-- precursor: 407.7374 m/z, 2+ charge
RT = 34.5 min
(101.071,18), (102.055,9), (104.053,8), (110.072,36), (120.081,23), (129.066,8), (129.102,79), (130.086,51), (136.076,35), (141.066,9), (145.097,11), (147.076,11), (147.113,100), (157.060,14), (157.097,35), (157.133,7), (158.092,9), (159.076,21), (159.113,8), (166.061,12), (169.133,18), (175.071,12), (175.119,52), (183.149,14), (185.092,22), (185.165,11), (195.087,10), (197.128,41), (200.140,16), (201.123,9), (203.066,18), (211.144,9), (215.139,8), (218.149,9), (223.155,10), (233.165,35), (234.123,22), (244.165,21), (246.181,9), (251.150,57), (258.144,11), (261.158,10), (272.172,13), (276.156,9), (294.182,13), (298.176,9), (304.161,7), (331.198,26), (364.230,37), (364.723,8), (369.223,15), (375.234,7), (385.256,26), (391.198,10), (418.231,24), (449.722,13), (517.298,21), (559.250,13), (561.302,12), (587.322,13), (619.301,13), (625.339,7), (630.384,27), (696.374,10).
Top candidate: SPLVSPSK, high
Elemental formula: C36H63N9O12
Error: +0.8 ppm
Bonds covered: 5 of 7
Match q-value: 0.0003
Taxon: Homo sapiens
Neutral mass: 813.460 Da
Order not fixed by the main ion series: S1-P2, P6-S7
Fragment matches: 129.10 y_1-H2O+, 130.09 y_1-NH3+, 147.11 y_1+, 157.10 a_2+, 185.09 b_2+, 298.18 b_3+, 331.20 y_3+, 418.23 y_4+, 517.30 y_5+, 630.38 y_6+

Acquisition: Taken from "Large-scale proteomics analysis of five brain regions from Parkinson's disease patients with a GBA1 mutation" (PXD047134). Sample organism: Homo sapiens. Conditions of this sample: material: brain tissue; clinical group: idiopathic Parkinson's disease. Protease for the digest: trypsin. Setup: Q Exactive HF, HCD.